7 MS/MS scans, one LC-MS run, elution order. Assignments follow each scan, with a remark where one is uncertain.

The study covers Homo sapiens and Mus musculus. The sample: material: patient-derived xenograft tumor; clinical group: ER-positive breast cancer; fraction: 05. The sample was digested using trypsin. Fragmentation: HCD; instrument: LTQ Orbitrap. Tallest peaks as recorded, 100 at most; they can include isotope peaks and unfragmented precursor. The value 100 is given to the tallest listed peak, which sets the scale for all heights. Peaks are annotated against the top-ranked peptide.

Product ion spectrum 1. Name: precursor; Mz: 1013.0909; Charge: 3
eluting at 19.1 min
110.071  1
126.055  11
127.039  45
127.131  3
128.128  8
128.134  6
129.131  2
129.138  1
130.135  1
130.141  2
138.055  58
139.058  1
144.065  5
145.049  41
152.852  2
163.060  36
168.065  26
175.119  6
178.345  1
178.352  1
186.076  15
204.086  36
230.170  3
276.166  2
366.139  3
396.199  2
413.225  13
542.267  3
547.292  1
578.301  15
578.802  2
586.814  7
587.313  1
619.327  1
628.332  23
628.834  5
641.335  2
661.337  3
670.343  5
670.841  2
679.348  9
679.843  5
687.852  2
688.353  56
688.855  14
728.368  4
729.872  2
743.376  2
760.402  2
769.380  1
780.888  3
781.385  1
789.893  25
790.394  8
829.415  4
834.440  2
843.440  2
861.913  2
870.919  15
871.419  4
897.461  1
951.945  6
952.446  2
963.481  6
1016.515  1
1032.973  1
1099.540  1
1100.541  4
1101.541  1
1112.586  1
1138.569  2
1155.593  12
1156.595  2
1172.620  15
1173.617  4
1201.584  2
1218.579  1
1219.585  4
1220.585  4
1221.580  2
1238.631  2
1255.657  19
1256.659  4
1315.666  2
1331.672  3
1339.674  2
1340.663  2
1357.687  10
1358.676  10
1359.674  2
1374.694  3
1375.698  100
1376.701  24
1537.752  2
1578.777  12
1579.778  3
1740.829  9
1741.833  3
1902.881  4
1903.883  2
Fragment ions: y1 at 175.119 | y2 at 276.166 | y3 at 413.225 | y4 at 542.267 | y5 at 641.335 | y6 at 728.368 | y7 at 829.415 | b5 at 760.402 | b6 at 897.461 | y3-NH3 at 396.199 | b5-NH3 at 743.376 | oxonium HexNAc fragment at 138.055 | oxonium HexNAc fragment at 144.065 | oxonium HexNAc-2H2O at 168.065 | oxonium HexNAc-H2O at 186.076 | oxonium HexNAc at 204.086 | oxonium HexHexNAc at 366.139 | Y0++ at 586.814 | Y1++ at 688.353 | Y2++ at 789.893 | Y3++ at 870.919 | Y4++ at 951.945 | Y5++ at 1032.973 | Y0 at 1172.620 | Y1 at 1375.698 | Y2 at 1578.777 | Y3 at 1740.829 | Y4 at 1902.881 | imm. H at 110.071 | tag ion at 230.170 | reporter at 127.131 | reporter at 128.128 | reporter at 128.134 | reporter at 129.131 | reporter at 129.138 | reporter at 130.135 | reporter at 130.141 | oxonium HexNAc fragment iso1 at 139.058 | Y0++ iso1 at 587.313 | Y1++ iso1 at 688.855 | Y2++ iso1 at 790.394 | Y3++ iso1 at 871.419 | Y4++ iso1 at 952.446 | Y0 iso1 at 1173.617 | Y1 iso1 at 1376.701 | Y2 iso1 at 1579.778 | Y3 iso1 at 1741.833 | Y4 iso1 at 1903.883
Rank 1: [TMT6plex]-N[Glycan:HexNAc2Hex9]TSVEHTR (90%)
Molecular formula: C115[13C]4H198N17[15N]O72
Intensity explained: 61%
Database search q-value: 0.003
Taxon: Homo sapiens

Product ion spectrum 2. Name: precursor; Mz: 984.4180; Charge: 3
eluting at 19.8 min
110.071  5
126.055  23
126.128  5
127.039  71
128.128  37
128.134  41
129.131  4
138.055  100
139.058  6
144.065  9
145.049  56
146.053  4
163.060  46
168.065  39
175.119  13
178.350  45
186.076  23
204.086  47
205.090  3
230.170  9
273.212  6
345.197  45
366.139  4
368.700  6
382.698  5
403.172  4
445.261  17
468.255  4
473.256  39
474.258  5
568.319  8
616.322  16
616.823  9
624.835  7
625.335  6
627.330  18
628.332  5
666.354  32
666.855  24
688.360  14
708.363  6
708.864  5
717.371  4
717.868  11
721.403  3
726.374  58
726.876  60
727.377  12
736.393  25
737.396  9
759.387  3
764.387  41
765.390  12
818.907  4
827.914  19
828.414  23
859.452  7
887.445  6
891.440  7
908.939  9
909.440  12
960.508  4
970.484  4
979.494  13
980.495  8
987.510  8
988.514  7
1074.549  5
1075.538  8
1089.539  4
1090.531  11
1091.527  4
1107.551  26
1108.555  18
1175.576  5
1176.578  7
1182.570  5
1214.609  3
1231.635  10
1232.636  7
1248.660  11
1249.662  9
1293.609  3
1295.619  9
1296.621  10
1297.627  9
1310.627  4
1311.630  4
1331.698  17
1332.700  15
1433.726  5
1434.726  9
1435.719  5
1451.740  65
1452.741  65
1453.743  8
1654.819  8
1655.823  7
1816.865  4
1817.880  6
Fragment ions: y1 at 175.119 | b1 at 345.197 | b2 at 473.256 | b4 at 627.330 | b5 at 764.387 | b5++ at 382.698 | b7 at 960.508 | b8 at 1074.549 | y4-NH3 at 468.255 | y7-NH3 at 759.387 | y8-NH3 at 887.445 | a2 at 445.261 | a5 at 736.393 | oxonium HexNAc fragment at 138.055 | oxonium HexNAc fragment at 144.065 | oxonium HexNAc-2H2O at 168.065 | oxonium HexNAc-H2O at 186.076 | oxonium HexNAc at 204.086 | oxonium HexHexNAc at 366.139 | Y0++ at 624.835 | Y1++ at 726.374 | Y2++ at 827.914 | Y3++ at 908.939 | Y0 at 1248.660 | Y1 at 1451.740 | Y2 at 1654.819 | Y3 at 1816.865 | imm. H at 110.071 | tag ion at 230.170 | reporter at 126.128 | reporter at 128.128 | reporter at 128.134 | reporter at 129.131 | oxonium HexNAc fragment iso1 at 139.058 | oxonium HexNAc iso1 at 205.090 | b2 iso1 at 474.258 | Y0++ iso1 at 625.335 | b4 iso1 at 628.332 | Y1++ iso1 at 726.876 | Y1++ iso2 at 727.377 | a5 iso1 at 737.396 | b5 iso1 at 765.390 | Y2++ iso1 at 828.414 | Y3++ iso1 at 909.440 | Y0 iso1 at 1249.662 | Y1 iso1 at 1452.741 | Y1 iso2 at 1453.743 | Y2 iso1 at 1655.823 | Y3 iso1 at 1817.880
Rank 1: [TMT6plex]-DQPGHPVN[Glycan:HexNAc2Hex8]R (90%)
Molecular formula: C114[13C]4H192N19[15N]O66
Intensity explained: 60%
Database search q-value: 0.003

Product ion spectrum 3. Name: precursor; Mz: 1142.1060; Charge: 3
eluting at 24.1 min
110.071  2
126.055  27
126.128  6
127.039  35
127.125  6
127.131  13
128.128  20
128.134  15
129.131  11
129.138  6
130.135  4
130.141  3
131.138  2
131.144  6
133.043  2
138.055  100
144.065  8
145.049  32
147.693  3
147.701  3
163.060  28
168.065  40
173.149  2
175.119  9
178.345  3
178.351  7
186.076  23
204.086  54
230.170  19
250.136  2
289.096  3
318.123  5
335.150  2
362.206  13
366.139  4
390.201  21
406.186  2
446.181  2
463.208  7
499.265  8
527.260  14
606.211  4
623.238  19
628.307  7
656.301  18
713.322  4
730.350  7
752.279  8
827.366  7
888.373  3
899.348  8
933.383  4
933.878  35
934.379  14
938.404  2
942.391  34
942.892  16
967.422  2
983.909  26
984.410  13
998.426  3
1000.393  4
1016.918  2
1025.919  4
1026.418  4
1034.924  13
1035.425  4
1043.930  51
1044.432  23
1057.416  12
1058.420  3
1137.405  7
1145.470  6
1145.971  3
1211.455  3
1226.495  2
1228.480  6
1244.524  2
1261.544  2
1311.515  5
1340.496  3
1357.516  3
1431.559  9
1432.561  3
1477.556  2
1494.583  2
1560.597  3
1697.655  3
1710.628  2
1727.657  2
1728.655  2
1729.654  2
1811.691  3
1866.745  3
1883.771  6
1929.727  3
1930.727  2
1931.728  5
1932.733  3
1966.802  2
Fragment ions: y1 at 175.119 | y2 at 335.150 | y3 at 406.186 | y4 at 463.208 | y5 at 623.238 | y6 at 752.279 | y7 at 899.348 | y8 at 1000.393 | y9 at 1057.416 | y11 at 1228.480 | y12 at 1357.516 | y13 at 1494.583 | b1 at 390.201 | b2 at 527.260 | b3 at 656.301 | b4 at 713.322 | b5 at 827.366 | b9 at 1261.544 | y2-NH3 at 318.123 | y4-NH3 at 446.181 | y5-NH3 at 606.211 | y11-NH3 at 1211.455 | y12-NH3 at 1340.496 | y13-NH3 at 1477.556 | b7-H2O at 967.422 | b9-NH3 at 1244.524 | a1 at 362.206 | a2 at 499.265 | a3 at 628.307 | oxonium HexNAc fragment at 138.055 | oxonium HexNAc fragment at 144.065 | oxonium HexNAc-2H2O at 168.065 | oxonium HexNAc-H2O at 186.076 | oxonium HexNAc at 204.086 | oxonium HexHexNAc at 366.139 | Y0++ at 942.391 | Y1++ at 1043.930 | Y2++ at 1145.470 | Y3++ at 1226.495 | Y0 at 1883.771 | int C[Carbamidomethyl]GA at 289.096 | imm. H at 110.071 | imm. C(cam) at 133.043 | tag ion at 230.170 | reporter at 126.128 | reporter at 127.125 | reporter at 127.131 | reporter at 128.128 | reporter at 128.134 | reporter at 129.131 | reporter at 129.138 | reporter at 130.135 | reporter at 130.141 | reporter at 131.138 | reporter at 131.144 | Y0++ iso1 at 942.892 | Y1++ iso1 at 1044.432 | y9 iso1 at 1058.420 | Y2++ iso1 at 1145.971
Rank 1: [TMT6plex]-C[Carbamidomethyl]HEGN[Glycan:HexNAc2Hex7]GTFEC[Carbamidomethyl]GAC[Carbamidomethyl]R (90%)
Molecular formula: C129[13C]4H211N26[15N]O71S3
Intensity explained: 67%
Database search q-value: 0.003

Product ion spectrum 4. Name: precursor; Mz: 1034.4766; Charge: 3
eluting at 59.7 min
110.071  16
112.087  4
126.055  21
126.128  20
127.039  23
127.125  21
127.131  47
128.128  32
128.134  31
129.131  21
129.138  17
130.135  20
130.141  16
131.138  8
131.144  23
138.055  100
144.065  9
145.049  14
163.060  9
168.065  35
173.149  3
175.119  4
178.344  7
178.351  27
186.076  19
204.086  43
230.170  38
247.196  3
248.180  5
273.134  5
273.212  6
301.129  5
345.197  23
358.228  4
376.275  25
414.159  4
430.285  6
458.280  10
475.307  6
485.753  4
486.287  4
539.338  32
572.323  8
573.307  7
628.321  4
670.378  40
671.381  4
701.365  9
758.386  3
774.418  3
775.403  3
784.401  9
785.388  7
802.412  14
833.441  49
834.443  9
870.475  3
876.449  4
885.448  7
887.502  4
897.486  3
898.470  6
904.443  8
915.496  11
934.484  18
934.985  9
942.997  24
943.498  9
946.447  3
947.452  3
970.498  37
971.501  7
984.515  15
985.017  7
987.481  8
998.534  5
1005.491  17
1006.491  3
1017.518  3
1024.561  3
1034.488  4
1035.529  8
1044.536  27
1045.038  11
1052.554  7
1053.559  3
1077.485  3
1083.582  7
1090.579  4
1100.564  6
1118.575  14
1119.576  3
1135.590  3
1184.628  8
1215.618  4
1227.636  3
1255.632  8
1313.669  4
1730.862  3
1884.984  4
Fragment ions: y1 at 376.275 | y2 at 539.338 | y3 at 670.378 | y4 at 833.441 | y5 at 970.498 | y5++ at 485.753 | y6 at 1083.582 | y7 at 1184.628 | y8 at 1313.669 | b1 at 345.197 | b2 at 458.280 | b3 at 572.323 | b4 at 701.365 | b5 at 802.412 | b6 at 915.496 | b7 at 1052.554 | b8 at 1215.618 | b5-H2O at 784.401 | b5-NH3 at 785.388 | b6-H2O at 897.486 | b6-NH3 at 898.470 | a2 at 430.285 | a5 at 774.418 | a6 at 887.502 | a7 at 1024.561 | oxonium HexNAc fragment at 138.055 | oxonium HexNAc fragment at 144.065 | oxonium HexNAc-2H2O at 168.065 | oxonium HexNAc-H2O at 186.076 | oxonium HexNAc at 204.086 | Y0++ at 942.997 | Y1++ at 1044.536 | Y0 at 1884.984 | int HY-CO at 273.134 | int HY at 301.129 | imm. H at 110.071 | tag ion at 230.170 | reporter at 126.128 | reporter at 127.125 | reporter at 127.131 | reporter at 128.128 | reporter at 128.134 | reporter at 129.131 | reporter at 129.138 | reporter at 130.135 | reporter at 130.141 | reporter at 131.138 | reporter at 131.144 | y3 iso1 at 671.381 | y4 iso1 at 834.443 | Y0++ iso1 at 943.498 | y5 iso1 at 971.501 | Y1++ iso1 at 1045.038 | b7 iso1 at 1053.559
Rank 1: [TMT6plex]-DLN[Glycan:HexNAc2Hex5]ETIHYMYK[TMT6plex] (90%)
Molecular formula: C126[13C]8H211N19[15N]2O59S
Intensity explained: 74%
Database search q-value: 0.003
Taxon: Homo sapiens

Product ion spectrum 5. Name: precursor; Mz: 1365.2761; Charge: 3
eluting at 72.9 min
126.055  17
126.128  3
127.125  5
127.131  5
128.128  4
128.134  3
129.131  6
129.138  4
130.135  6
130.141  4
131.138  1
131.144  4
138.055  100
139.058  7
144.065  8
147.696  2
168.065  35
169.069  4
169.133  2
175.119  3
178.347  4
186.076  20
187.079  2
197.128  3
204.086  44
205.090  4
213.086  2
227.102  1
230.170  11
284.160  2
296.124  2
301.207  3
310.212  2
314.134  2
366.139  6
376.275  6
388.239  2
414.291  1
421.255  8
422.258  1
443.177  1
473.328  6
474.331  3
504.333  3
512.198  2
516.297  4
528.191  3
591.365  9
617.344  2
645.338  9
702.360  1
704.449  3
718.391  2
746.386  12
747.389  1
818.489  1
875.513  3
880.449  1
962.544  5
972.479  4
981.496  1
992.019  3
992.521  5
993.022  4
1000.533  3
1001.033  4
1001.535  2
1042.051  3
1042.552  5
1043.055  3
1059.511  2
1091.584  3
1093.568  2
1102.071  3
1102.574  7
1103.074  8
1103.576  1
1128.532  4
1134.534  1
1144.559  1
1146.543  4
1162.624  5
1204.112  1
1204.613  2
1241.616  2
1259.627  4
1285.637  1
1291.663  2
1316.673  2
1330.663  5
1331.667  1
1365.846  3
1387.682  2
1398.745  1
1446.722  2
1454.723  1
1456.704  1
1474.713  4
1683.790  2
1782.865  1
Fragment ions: y1 at 175.119 | y3 at 421.255 | y8 at 880.449 | y9 at 981.496 | y10 at 1144.559 | b1 at 301.207 | b2 at 414.291 | y6-H2O at 718.391 | y14-H2O at 1454.723 | oxonium HexNAc fragment at 138.055 | oxonium HexNAc fragment at 144.065 | oxonium HexNAc-2H2O at 168.065 | oxonium HexNAc-H2O at 186.076 | oxonium HexNAc at 204.086 | oxonium HexHexNAc at 366.139 | oxonium HexHexNAcFuc at 512.198 | oxonium Hex2HexNAc at 528.191 | Y0++ at 1000.533 | Y1++ at 1102.071 | tag ion at 230.170 | reporter at 126.128 | reporter at 127.125 | reporter at 127.131 | reporter at 128.128 | reporter at 128.134 | reporter at 129.131 | reporter at 129.138 | reporter at 130.135 | reporter at 130.141 | reporter at 131.138 | reporter at 131.144 | oxonium HexNAc fragment iso1 at 139.058 | oxonium HexNAc-2H2O iso1 at 169.069 | oxonium HexNAc-H2O iso1 at 187.079 | oxonium HexNAc iso1 at 205.090 | y3 iso1 at 422.258 | Y0++ iso1 at 1001.033 | Y0++ iso2 at 1001.535 | Y1++ iso1 at 1102.574 | Y1++ iso2 at 1103.074 | Y1++ iso3 at 1103.576
Rank 1: [TMT6plex]-ALN[Glycan:HexNAc4Hex7Fuc1]GSALYTGSSLDFVR with an M+1 precursor (90%)
Molecular formula: C166[13C]4H275N26[15N]O87
Intensity explained: 64%
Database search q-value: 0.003
Taxon: Mus musculus

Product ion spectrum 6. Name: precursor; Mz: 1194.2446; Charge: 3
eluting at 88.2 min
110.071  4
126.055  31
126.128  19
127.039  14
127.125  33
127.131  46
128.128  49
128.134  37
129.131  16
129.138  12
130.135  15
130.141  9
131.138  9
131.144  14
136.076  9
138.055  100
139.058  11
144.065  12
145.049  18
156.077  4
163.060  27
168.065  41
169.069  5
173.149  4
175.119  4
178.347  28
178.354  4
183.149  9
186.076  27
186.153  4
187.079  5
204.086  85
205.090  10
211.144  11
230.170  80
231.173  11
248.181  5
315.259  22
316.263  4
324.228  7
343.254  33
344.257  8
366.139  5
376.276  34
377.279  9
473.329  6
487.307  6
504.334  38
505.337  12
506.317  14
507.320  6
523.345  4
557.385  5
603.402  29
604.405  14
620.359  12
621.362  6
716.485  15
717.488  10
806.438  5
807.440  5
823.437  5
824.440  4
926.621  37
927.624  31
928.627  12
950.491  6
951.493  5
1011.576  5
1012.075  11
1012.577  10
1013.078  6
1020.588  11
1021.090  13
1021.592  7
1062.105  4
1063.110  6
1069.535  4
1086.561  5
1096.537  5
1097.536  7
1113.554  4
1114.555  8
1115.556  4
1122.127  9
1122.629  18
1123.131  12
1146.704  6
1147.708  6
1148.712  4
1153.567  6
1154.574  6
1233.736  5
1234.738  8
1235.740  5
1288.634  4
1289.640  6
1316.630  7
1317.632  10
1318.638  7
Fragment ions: none made
Rank 1: no peptide assigned

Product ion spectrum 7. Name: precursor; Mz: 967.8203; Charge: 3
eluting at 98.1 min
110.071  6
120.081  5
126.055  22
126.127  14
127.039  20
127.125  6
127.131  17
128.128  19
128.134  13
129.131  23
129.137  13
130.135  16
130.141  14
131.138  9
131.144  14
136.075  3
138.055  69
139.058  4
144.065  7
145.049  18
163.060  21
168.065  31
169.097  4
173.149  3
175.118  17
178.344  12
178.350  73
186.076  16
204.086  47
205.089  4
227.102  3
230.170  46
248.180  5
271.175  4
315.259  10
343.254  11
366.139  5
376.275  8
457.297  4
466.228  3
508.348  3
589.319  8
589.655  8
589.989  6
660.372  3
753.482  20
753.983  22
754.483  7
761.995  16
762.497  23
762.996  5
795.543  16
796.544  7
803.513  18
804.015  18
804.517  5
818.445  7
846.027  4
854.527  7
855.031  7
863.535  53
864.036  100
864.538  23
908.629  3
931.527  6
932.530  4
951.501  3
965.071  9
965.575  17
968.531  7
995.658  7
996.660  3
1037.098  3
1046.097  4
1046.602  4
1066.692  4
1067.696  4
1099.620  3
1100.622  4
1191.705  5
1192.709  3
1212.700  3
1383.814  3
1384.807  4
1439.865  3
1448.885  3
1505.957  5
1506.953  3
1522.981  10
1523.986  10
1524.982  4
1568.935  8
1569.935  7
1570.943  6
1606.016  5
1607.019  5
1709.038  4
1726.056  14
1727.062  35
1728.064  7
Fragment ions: y1 at 175.118 | y7 at 795.543 | y8 at 908.629 | y9 at 995.658 | y10 at 1066.692 | b1 at 343.254 | b2 at 457.297 | y2-NH3 at 271.175 | a1 at 315.259 | oxonium HexNAc fragment at 138.055 | oxonium HexNAc fragment at 144.065 | oxonium HexNAc-2H2O at 168.065 | oxonium HexNAc-H2O at 186.076 | oxonium HexNAc at 204.086 | oxonium HexHexNAc at 366.139 | Y0++ at 761.995 | Y1++ at 863.535 | Y2++ at 965.071 | Y3++ at 1046.097 | Y0 at 1522.981 | Y1 at 1726.056 | int PALLL at 508.348 | tag ion at 230.170 | reporter at 126.127 | reporter at 127.125 | reporter at 127.131 | reporter at 128.128 | reporter at 128.134 | reporter at 129.131 | reporter at 129.137 | reporter at 130.135 | reporter at 130.141 | reporter at 131.138 | reporter at 131.144 | oxonium HexNAc fragment iso1 at 139.058 | oxonium HexNAc iso1 at 205.089 | Y0++ iso1 at 762.497 | Y0++ iso2 at 762.996 | y7 iso1 at 796.544 | Y1++ iso1 at 864.036 | Y1++ iso2 at 864.538 | Y2++ iso1 at 965.575 | y9 iso1 at 996.660 | Y3++ iso1 at 1046.602 | y10 iso1 at 1067.696 | Y0 iso1 at 1523.986 | Y0 iso2 at 1524.982
Rank 1: [TMT6plex]-LN[Glycan:HexNAc2Hex6]ASLPALLLIR (90%)
Molecular formula: C120[13C]4H214N19[15N]O57
Intensity explained: 61%
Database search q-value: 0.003